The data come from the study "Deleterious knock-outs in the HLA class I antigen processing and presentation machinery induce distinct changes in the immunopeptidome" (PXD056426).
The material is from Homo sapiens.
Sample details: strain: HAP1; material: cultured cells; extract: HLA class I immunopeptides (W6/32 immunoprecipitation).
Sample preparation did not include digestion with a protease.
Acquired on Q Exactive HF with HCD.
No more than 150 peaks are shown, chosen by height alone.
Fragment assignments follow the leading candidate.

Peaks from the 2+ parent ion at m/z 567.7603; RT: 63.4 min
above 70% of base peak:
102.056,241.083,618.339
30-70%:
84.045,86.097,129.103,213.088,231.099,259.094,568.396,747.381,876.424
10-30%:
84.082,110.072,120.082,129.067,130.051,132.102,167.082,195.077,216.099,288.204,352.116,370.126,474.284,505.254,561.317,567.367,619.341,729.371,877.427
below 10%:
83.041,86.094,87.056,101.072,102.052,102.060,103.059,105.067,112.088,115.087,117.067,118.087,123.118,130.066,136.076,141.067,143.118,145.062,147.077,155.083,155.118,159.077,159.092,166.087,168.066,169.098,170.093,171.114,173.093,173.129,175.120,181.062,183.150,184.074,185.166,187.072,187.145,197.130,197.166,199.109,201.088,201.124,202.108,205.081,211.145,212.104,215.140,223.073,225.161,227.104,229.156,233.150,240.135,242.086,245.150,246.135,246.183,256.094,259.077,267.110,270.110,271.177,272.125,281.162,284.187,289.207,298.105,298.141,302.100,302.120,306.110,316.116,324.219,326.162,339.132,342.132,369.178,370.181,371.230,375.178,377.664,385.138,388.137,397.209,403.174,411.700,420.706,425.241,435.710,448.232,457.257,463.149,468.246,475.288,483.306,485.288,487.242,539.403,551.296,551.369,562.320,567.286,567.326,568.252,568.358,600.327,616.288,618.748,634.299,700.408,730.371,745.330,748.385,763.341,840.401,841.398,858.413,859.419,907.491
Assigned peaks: 84.045 E-H2O immonium | 86.097 L/I immonium | 102.056 a1 | 103.059 a1 isotope | 112.088 R-NH3 immonium | 117.067 internal GS-CO | 132.102 y1 | 145.062 internal GS | 159.077 internal EG-CO | 159.092 W immonium | 187.072 internal EG | 231.099 a2 | 241.083 b2-H2O | 242.086 b2-H2O isotope | 259.094 b2 | 271.177 y2-NH3 | 281.162 y4(2+) | 288.204 y2 | 289.207 y2 isotope | 298.105 internal EEG-H2O | 316.116 internal EEG | 370.126 b3-H2O | 388.137 b3 | 457.257 y3-NH3 | 474.284 y3 | 475.288 y3 isotope | 487.242 internal GSWR | 561.317 y4 | 562.320 y4 isotope | 600.327 y5-H2O | 618.339 y5 | 619.341 y5 isotope | 729.371 y6-H2O | 730.371 y6-H2O isotope | 747.381 y6 | 748.385 y6 isotope | 858.413 y7-H2O | 859.419 y7-H2O isotope | 876.424 y7 | 877.427 y7 isotope
Peptide call: EEEEGSWRL, probability 0.99
Mods: none; Chemical formula: C48H71N13O19; Calculated monoisotopic mass: 1133.4989 Da; Precursor mass error: +6.3 ppm; Bond coverage: 7 of 8; Source protein: GRB10-interacting GYF protein 1 (GIGYF1, O75420); Protein positions: 207-215; Taxon: Homo sapiens; Observed mass: 1133.506 Da